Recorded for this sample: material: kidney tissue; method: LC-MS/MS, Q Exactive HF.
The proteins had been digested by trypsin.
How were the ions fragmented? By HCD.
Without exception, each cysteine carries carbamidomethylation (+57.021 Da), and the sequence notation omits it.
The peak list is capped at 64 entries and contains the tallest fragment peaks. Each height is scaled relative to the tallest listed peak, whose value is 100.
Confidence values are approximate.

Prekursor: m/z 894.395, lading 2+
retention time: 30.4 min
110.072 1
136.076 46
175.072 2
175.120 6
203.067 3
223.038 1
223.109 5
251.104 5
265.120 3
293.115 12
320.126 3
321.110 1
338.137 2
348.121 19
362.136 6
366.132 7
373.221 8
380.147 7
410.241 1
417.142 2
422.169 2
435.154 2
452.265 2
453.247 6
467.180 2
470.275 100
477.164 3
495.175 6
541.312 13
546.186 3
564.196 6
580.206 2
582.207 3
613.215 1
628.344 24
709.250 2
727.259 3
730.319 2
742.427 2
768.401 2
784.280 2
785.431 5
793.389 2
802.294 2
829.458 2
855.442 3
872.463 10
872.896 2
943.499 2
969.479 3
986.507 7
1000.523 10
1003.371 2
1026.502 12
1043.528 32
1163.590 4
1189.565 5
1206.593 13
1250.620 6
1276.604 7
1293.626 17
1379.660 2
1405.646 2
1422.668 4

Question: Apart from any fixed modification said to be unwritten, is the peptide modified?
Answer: Yes. On the peptide: citrullination on R10.

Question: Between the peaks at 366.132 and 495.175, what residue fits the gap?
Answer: gap=129.043; residue=glutamate (E); residue mass=129.043

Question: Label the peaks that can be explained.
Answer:
m/z 175.120: y1 +R
m/z 373.221: y3 +PT
m/z 470.275: y4 +P
m/z 541.312: y5 +A
m/z 628.344: y6 +S
m/z 785.431: y7 +R[+0.9840]
m/z 872.463: y8 +S
m/z 986.507: y9 +N
m/z 1043.528: y10 +G
m/z 1206.593: y11 +Y
m/z 1293.626: y12 +S
m/z 1422.668: y13 +E
m/z 203.067: b2 +DS
m/z 366.132: b3 +Y
m/z 495.175: b4 +E
m/z 582.207: b5 +S
m/z 802.294: b7 +YG
m/z 1003.371: b9 +NS
m/z 452.265: y4-H2O
m/z 453.247: y4-NH3
m/z 768.401: y7-NH3
m/z 855.442: y8-NH3
m/z 969.479: y9-NH3
m/z 1026.502: y10-NH3
m/z 1189.565: y11-NH3
m/z 1276.604: y12-NH3
m/z 1405.646: y13-NH3
m/z 348.121: b3-H2O
m/z 477.164: b4-H2O
m/z 564.196: b5-H2O
m/z 727.259: b6-H2O
m/z 784.280: b7-H2O
m/z 175.072: a2
m/z 338.137: a3
m/z 467.180: a4
m/z 223.109: int SY-CO
m/z 251.104: int SY
m/z 265.120: int YE-CO
m/z 293.115: int YE
m/z 362.136: int SYE-H2O
m/z 380.147: int SYE
m/z 422.169: int SYGN
m/z 136.076: imm(Y)

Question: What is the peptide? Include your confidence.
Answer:
#1 DSYESYGNSR[+0.9840]SAPPTR, firm, 99%

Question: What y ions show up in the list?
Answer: y1, y3, y4, y5, y6, y7, y8, y9, y10, y11, y12 and y13.

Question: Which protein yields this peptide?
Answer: RNA-binding motif protein, X chromosome (RBMX, P38159), residues 283 to 298.

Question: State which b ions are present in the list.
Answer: b2, b3, b4, b5, b7 and b9.